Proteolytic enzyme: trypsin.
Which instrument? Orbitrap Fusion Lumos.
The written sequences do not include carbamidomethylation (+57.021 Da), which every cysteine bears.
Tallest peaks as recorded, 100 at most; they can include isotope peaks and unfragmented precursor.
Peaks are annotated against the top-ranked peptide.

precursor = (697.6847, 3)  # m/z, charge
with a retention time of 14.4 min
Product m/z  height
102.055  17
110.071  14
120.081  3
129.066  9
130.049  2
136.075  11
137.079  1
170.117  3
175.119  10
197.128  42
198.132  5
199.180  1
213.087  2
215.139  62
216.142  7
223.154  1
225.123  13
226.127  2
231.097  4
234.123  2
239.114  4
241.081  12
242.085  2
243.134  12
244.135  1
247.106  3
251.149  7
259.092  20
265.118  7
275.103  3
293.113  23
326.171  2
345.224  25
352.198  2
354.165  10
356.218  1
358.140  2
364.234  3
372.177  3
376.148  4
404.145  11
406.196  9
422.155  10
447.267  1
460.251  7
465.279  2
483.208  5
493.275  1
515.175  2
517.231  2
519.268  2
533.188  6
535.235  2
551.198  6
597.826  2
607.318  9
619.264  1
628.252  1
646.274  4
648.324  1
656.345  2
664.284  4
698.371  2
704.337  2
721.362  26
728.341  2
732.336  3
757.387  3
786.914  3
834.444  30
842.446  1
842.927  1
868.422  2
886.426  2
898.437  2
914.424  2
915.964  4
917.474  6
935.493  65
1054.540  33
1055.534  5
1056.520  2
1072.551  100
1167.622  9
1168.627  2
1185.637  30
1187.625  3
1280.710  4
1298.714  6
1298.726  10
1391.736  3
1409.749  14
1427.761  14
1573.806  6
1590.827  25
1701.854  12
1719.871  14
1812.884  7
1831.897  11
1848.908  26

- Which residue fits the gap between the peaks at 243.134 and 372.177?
  The separation is 129.043, consistent with glutamate (E) at residue mass 129.043.

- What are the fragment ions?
  102.055: a1+ | 110.071: immonium H | 120.081: immonium F | 136.075: immonium Y | 137.079: immonium Y M+1 | 175.119: y1+ | 215.139: a2+ | 216.142: a2+ M+1 | 223.154: int(LH-CO) | 225.123: b2-H2O+ | 226.127: b2-H2O+ M+1 | 231.097: int(EE-CO) | 239.114: int(HT) | 241.081: int(EE-H2O) | 242.085: int(EE-H2O) M+1 | 243.134: b2+ | 244.135: b2+ M+1 | 251.149: int(LH) | 259.092: int(EE) | 265.118: int(EY-CO) | 275.103: int(EY-H2O) | 293.113: int(EY) | 345.224: y3+ | 352.198: int(LHT) | 354.165: b3-H2O+ | 356.218: int(ELL) | 364.234: int(LLH) | 372.177: b3+ | 404.145: int(EEY-H2O) | 406.196: int(YEL) | 422.155: int(EEY) | 460.251: y4+ | 465.279: int(LLHT) | 483.208: b4-H2O+ | 493.275: int(ELLH) | 535.235: int(IEEY) | 551.198: int(EEYE) | 607.318: y5+ | 646.274: b5-H2O+ | 664.284: b5+ | 704.337: y6-NH3+ | 721.362: y6+ | 786.914: y13-H2O++ | 834.444: y7+ | 917.474: y8-H2O+ | 935.493: y8+ | 1054.540: y9-H2O+ | 1072.551: y9+ | 1167.622: y10-H2O+ | 1168.627: y10-H2O+ M+1 | 1185.637: y10+ | 1280.710: y11-H2O+ | 1298.726: y11+ | 1409.749: y12-H2O+ | 1427.761: y12+ | 1573.806: y13-NH3+ | 1590.827: y13+ | 1701.854: y14-H2O+ | 1719.871: y14+ | 1831.897: y15-NH3+ | 1848.908: y15+

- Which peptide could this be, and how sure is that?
  EIEEYELLHTLNFDAVR (prob. 99%)

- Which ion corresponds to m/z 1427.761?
  m/z 1427.761 = y12+; the last 12 residues (ELLHTLNFDAVR), charge 1+.

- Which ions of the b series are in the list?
  b2, b3 and b5.